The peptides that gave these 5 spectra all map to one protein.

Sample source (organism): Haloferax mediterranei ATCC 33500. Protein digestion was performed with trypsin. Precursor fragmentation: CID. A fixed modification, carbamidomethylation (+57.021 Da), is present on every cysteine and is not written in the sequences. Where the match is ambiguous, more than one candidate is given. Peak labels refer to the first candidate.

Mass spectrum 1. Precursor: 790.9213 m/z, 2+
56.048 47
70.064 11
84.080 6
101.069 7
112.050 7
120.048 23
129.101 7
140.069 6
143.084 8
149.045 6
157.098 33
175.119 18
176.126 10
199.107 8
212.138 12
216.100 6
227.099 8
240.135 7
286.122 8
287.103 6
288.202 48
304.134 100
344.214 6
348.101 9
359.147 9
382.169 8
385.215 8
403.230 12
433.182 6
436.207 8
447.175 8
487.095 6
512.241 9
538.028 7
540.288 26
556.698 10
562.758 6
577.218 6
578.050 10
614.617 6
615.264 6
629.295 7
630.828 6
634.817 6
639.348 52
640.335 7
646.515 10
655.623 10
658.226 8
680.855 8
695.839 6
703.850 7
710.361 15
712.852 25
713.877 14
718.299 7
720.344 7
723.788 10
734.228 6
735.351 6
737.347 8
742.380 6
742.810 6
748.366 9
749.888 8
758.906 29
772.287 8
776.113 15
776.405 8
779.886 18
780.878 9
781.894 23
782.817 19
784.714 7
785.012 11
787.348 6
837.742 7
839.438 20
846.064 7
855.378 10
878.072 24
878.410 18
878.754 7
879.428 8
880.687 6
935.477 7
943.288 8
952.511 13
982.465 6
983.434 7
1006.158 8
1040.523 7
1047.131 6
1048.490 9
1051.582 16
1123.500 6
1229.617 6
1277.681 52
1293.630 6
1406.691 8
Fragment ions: immonium P (70.064), a2 (129.101), b2 (157.098), y1 (175.119), b3-CH4SO (240.135), b3-H2O (286.122), y2 (288.202), b3 (304.134), y3-H2O (385.215), y3 (403.230), y4 (540.288), b6 (629.295), y11-NH3++ (630.828), y5 (639.348), b13++ (703.850), y12++ (712.852), b7 (742.380), p-CH4SO++ (758.906), p-H2O++ (781.894), y7 (839.438), y8-NH3 (935.477), y8 (952.511), y9 (1051.582), b12-CH4SO (1229.617), y11 (1277.681), b12 (1293.630), b13 (1406.691)
Assignment: GVM(ox)PEVIEAVHDLR (90%)

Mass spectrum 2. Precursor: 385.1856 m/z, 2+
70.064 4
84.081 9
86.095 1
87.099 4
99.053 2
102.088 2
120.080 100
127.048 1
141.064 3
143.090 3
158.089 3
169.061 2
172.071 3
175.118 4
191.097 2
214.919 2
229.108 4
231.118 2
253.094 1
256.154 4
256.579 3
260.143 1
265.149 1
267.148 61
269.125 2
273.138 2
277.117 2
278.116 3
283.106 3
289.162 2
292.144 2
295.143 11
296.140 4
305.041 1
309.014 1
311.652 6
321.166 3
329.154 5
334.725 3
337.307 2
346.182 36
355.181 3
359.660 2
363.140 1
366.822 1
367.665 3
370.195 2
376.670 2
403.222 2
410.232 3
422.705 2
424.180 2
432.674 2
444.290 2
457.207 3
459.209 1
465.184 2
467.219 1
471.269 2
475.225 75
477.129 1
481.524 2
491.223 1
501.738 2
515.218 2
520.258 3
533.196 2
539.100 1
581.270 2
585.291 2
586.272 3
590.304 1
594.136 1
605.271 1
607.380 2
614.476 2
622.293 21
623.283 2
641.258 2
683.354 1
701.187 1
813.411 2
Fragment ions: immonium F (120.080), GGG internal (172.071), y1 (175.118), y5-H2O++ (229.108), a2 (267.148), FE internal (277.117), y3 (289.162), b2 (295.143), y6++ (311.652), y4-NH3 (329.154), y4 (346.182), p-NH3++ (376.670), y5 (475.225), y6-NH3 (605.271), y6 (622.293)
Assignment: FFEGGGR (99%)

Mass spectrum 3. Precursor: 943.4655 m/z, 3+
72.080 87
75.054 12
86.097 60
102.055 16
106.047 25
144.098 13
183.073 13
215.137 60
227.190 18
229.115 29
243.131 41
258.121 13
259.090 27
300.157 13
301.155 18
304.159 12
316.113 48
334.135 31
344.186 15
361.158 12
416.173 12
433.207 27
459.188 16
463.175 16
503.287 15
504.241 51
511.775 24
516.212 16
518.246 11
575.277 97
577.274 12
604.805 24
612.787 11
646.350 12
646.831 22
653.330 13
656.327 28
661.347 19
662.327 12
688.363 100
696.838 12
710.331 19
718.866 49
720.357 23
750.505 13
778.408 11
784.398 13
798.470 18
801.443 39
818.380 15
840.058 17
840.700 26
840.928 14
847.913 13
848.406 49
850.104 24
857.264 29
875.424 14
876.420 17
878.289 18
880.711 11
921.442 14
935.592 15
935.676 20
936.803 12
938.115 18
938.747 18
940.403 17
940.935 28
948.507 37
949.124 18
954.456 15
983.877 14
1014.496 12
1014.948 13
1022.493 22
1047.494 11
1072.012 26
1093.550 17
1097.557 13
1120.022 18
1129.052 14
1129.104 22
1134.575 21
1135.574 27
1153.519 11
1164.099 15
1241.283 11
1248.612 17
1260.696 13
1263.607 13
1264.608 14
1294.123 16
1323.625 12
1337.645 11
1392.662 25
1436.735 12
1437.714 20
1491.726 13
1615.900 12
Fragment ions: immonium V (72.080), immonium L/I (86.097), immonium E (102.055), a2 (215.137), b2 (243.131), EE internal (259.090), DIA internal (300.157), y2 (304.159), EEG internal (316.113), b3 (344.186), y3-NH3 (416.173), y3 (433.207), EFLL internal (503.287), y4 (504.241), y5 (575.277), b10++ (577.274), y6 (688.363), y12++ (696.838), b13++ (718.866), y7 (801.443), b15++ (847.913), b16++ (876.420), b17++ (940.935), y8 (948.507), b18++ (1014.496), y20++ (1129.052), y10 (1134.575), y10 M+1 (1135.574), b10 (1153.519), b11-H2O (1248.612), y11 (1263.607), y11 M+1 (1264.608), b12 (1337.645), y12 (1392.662), b13 (1436.735), y13 (1491.726)
Assignment: LETVESELHDIAVEEGEFLLAAEER (99%)

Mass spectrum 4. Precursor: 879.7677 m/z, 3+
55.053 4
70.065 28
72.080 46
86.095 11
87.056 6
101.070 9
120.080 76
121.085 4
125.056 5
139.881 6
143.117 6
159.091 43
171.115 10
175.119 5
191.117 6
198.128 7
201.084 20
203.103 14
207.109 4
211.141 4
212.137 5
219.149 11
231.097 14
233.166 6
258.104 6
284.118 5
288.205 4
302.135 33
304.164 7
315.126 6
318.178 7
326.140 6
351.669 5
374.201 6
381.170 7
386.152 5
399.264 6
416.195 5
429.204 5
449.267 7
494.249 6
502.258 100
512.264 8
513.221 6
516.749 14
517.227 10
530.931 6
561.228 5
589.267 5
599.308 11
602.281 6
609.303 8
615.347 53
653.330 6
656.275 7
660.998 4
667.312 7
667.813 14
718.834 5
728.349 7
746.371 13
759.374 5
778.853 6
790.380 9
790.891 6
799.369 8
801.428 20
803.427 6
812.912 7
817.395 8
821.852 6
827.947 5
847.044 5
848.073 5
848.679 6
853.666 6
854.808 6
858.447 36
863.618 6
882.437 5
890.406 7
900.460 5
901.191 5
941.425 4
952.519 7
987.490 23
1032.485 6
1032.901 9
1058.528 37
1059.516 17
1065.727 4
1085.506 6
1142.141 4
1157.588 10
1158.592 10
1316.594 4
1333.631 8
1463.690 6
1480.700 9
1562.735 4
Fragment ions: immonium P (70.065), immonium V (72.080), immonium L/I (86.095), immonium N (87.056), immonium F (120.080), immonium F M+1 (121.085), immonium W (159.091), y1 (175.119), a2 (203.103), b2 (231.097), b3 (302.135), y2 (304.164), y8++ (494.249), y4 (502.258), b6 (599.308), y5 (615.347), b7 (746.371), y6 (801.428), y7 (858.447), b9-H2O (900.460), y8 (987.490), y9 (1058.528), y10 (1157.588), y10 M+1 (1158.592), b13-NH3 (1316.594), b13 (1333.631), b14-NH3 (1463.690), b14 (1480.700), b15-NH3 (1562.735)
Assignment: TEAPLSFATTENAFVAEGWIPTER (99%)

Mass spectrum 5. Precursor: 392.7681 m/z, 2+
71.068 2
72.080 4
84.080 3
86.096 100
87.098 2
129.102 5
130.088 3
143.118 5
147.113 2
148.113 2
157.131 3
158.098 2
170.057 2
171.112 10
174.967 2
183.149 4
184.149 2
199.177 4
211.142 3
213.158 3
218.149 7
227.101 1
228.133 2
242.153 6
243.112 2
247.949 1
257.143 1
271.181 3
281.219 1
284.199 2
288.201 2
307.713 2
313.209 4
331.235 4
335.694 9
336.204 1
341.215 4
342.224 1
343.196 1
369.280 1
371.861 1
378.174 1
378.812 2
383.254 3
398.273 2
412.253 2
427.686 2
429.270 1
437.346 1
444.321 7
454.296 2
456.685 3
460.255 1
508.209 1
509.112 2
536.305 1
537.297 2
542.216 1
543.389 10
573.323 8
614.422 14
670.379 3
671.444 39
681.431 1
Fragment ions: immonium V (72.080), immonium K-NH3 (84.080), immonium L/I (86.096), y1-H2O (129.102), y1-NH3 (130.088), a2 (143.118), y1 (147.113), b2 (171.112), VL internal (213.158), y2 (218.149), GAV internal (228.133), b3 (242.153), AVL internal (284.199), y6++ (307.713), y3 (331.235), b4 (341.215), y4 (444.321), b5 (454.296), y5 (543.389), y6 (614.422), y7 (671.444)
Assignment: LGAVLIAK (99%)

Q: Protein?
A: A-type ATP synthase subunit I (atpI, I3R1C6).

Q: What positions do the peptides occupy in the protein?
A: GVMPEVIEAVHDLR (17-30), LETVESELHDIAVEEGEFLLAAEER (233-257), TEAPLSFATTENAFVAEGWIPTER (265-288), LGAVLIAK (603-610), FFEGGGR (708-714).

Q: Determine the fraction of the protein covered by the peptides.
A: 11% of the sequence (78 out of 729 residues).